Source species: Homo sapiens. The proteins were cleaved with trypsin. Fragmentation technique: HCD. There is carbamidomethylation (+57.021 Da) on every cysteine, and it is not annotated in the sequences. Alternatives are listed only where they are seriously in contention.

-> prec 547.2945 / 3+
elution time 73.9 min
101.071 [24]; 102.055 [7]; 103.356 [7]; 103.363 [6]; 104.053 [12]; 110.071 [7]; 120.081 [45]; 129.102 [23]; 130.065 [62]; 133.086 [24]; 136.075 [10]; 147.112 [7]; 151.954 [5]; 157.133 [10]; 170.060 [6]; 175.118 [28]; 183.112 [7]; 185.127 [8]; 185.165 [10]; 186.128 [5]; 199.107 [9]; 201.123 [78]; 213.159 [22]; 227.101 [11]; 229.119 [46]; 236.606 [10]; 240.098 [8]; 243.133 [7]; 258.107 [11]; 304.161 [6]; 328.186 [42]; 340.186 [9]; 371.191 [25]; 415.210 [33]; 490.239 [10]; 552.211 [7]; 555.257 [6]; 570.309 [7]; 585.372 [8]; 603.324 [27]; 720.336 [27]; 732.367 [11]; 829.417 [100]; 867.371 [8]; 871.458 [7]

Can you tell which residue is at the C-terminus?
That is arginine (R).

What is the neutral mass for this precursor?
1638.862 Da; that is (m/z − 1.00728) times 3.

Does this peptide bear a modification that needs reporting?
No, none.

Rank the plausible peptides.
1. DLVLEQIPEIWER (99%)

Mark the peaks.
829.417 → y6
201.123 → a2
229.119 → b2
328.186 → b3
415.210 → y6²⁺
175.118 → y1
603.324 → y4
371.191 → int LEQ
101.071 → Imm-Q
213.159 → int LV
258.107 → int EQ
227.101 → int PE
732.367 → y5
185.165 → int LV-CO
490.239 → y3
199.107 → int PE-CO
340.186 → int IPE
240.098 → int EQ-H2O
570.309 → b5
243.133 → int LE
102.055 → Imm-E
304.161 → y2